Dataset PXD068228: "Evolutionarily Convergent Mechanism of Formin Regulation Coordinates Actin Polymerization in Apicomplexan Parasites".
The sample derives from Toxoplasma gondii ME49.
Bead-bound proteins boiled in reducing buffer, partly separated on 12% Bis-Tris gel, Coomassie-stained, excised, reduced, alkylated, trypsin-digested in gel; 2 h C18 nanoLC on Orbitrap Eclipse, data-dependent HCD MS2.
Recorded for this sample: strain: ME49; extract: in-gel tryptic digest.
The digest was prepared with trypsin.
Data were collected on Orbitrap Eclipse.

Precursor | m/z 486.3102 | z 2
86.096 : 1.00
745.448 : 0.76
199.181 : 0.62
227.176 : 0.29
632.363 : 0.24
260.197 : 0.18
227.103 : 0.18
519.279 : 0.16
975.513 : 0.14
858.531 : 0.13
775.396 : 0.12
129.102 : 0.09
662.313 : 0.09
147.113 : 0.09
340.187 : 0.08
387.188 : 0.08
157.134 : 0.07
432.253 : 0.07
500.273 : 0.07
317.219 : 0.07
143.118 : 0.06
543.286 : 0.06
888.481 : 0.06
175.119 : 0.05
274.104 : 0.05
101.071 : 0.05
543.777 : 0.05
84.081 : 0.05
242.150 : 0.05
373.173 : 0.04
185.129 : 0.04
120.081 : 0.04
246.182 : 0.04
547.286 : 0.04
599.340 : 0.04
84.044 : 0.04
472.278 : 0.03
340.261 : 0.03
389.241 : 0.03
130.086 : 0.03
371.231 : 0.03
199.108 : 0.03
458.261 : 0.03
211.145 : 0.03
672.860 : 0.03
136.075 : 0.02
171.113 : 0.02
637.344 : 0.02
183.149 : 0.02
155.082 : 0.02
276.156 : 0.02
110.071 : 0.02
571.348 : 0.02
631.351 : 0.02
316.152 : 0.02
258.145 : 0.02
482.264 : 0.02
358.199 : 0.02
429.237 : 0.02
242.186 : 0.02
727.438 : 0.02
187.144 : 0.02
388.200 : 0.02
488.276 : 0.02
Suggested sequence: IILLSDAVK
ID confidence: 99%
Theoretical neutral mass: 970.6063 Da
Mass error: -0.4 ppm
Protein: Acetyltransferase, GNAT family protein (TGME49_219250, S8FZH0)
Species: Toxoplasma gondii
Order not fixed by the main ion series: S5-D6
Annotated peaks:
84.08 → K-NH3 immonium
86.10 → L/I immonium
129.10 → y1-H2O
130.09 → y1-NH3
143.12 → internal AV-CO
147.11 → y1
171.11 → internal AV
199.18 → a2
227.18 → b2
246.18 → y2
274.10 → internal SDA
316.15 → internal LSD
317.22 → y3
340.26 → b3
373.17 → internal SDAV
387.19 → internal LSDA
429.24 → internal LLSD
519.28 → y5
632.36 → y6
727.44 → y7-H2O
745.45 → y7
858.53 → y8
Apparently also in the isolation window: LAGLQSLLDDKER (3+, m/z 486.60): y1 175.12, b2 185.13, b3 242.15, y4 547.29, y5 662.31, y6 775.40, y7 888.48, y8 975.51